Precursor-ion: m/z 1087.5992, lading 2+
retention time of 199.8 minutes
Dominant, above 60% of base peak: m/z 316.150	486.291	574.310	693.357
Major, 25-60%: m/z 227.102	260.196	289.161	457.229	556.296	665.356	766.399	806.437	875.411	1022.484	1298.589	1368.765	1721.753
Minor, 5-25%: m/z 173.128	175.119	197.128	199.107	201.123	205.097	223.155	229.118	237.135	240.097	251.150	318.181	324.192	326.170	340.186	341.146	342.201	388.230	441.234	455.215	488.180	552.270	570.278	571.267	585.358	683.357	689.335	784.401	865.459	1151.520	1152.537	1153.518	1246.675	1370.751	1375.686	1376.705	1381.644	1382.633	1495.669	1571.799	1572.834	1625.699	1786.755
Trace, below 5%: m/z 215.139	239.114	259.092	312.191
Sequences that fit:
#1 [+42.0106]-VSLDVHLPTIEELTVPELK	99%
Modified residues: acetylation on the N-terminus
Calculated monoisotopic mass: 2173.1882 Da
Precursor error: -2.0 ppm
Share of listed intensity explained: 46%
Cleavages seen: 10 of 18
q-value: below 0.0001
Neutral mass: 2173.184 Da
Residues whose order the peaks leave open: V1-S2, P8-E11, E12-T14, P16-E17, L18-K19
Peak annotations: y2 260.196, y4 486.291, y5 585.358, y12 1368.765, b2 229.118, b3 342.201, b4 457.229, b5 556.296, b6 693.357, b7 806.437, b11 1246.675, b3-H2O 324.192, a2 201.123, a6 665.356, internal LPT 312.191, internal SLD 316.150, internal VPE 326.170, internal PEL 340.186, internal PTIE 441.234, internal PTIEE 570.278, internal PTIEEL 683.357
Probably mixed in: FGIAPENM[+15.9949]FEFWDWVGGR (2+), giving y1 175.119, b2 205.097, y3 289.161, b3 318.181, y4 388.230, y5 574.310, y6 689.335, y7 875.411, y8 1022.484, y9 1151.520, y10 1298.589, b14 1786.755

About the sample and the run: This sample is of Schistosoma mansoni origin. Sample conditions: material: male head; time: adult, 45 days after mouse infection; sex: male. Digestion: trypsin.